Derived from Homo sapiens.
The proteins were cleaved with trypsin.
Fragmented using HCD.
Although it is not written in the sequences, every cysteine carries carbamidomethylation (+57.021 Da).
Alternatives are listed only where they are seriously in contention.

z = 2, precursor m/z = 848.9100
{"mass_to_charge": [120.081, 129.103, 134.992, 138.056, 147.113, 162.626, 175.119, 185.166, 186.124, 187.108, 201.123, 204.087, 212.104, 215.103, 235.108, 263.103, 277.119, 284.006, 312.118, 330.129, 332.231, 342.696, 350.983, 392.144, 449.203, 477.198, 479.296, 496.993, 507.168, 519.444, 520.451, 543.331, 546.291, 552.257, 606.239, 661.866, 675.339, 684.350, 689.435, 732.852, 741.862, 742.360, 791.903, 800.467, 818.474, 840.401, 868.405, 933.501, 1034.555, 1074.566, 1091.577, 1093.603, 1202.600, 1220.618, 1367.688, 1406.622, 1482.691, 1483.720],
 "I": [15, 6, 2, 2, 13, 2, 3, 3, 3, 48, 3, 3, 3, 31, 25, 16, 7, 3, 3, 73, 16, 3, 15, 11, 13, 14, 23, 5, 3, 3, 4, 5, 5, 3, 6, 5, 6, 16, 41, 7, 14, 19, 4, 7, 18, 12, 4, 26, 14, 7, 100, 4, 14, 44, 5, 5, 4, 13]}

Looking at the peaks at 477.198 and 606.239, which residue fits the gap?
Spacing 129.041 -> glutamate (E), residue mass 129.043.

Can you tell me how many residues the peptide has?
The peptide has 15 residues.

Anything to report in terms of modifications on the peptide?
None.

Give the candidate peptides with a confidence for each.
DVDFEGTDEPIFGKK (confidence 99%)

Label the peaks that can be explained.
120.081  immonium F
129.103  y1-18
147.113  y1
186.124  int. GK
187.108  a2
215.103  b2
235.108  int. DF-28
263.103  int. DF
277.119  int. FE
312.118  b3-18
330.129  b3
332.231  y3
392.144  int. DFE
449.203  a4
477.198  b4
479.296  y4
543.331  int. PIFGK
546.291  y10^2
606.239  b5
675.339  y12-18^2
684.350  y12^2
689.435  y6
732.852  y13-18^2
741.862  y13^2
742.360  y13^2 iso1
800.467  y7-18
818.474  y7
840.401  precursor-17^2
933.501  y8
1034.555  y9
1091.577  y10
1202.600  y11-18
1220.618  y11
1367.688  y12

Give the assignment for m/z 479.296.
The peak at m/z 479.296 is assigned to y4, which represents the last 4 residues (FGKK), charge 1+.

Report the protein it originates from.
Exosome RNA helicase MTR4 (MTREX, P42285), residues 65 to 79.

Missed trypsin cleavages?
Count: 1. Location: after K14.

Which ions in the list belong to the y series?
y1, y3, y4, y6, y7, y8, y9, y10, y11, y12 and y13.